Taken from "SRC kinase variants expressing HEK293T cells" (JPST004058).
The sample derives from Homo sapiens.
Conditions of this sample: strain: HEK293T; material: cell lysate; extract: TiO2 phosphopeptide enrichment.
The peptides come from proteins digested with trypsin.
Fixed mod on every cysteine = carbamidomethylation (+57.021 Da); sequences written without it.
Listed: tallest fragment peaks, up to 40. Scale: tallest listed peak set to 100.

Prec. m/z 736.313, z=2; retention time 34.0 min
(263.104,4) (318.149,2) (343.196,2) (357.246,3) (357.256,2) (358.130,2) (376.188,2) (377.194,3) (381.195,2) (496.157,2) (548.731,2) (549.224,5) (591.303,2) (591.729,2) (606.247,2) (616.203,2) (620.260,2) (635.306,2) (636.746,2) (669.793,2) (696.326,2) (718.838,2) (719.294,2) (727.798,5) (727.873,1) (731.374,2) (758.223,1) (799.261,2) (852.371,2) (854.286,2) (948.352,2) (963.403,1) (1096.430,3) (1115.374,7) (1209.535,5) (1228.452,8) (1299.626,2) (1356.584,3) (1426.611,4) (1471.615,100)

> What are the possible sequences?
#1 DFLDEHY[Phospho]DIPK | almost certain

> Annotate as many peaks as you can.
263.10 -> b(2) | 357.25 -> y(3) | 376.19 -> b(3) | 548.73 -> y(8)^2 | 620.26 -> b(5) | 669.79 -> y(10)-H2O^2 | 727.80 -> p-NH3^2 | 852.37 -> y(6) | 963.40 -> y(7)-H2O | 1096.43 -> y(8) | 1115.37 -> b(8) | 1209.54 -> y(9) | 1228.45 -> b(9) | 1356.58 -> y(10) | 1471.62 -> p

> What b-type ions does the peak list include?
b2, b3, b5, b8 and b9.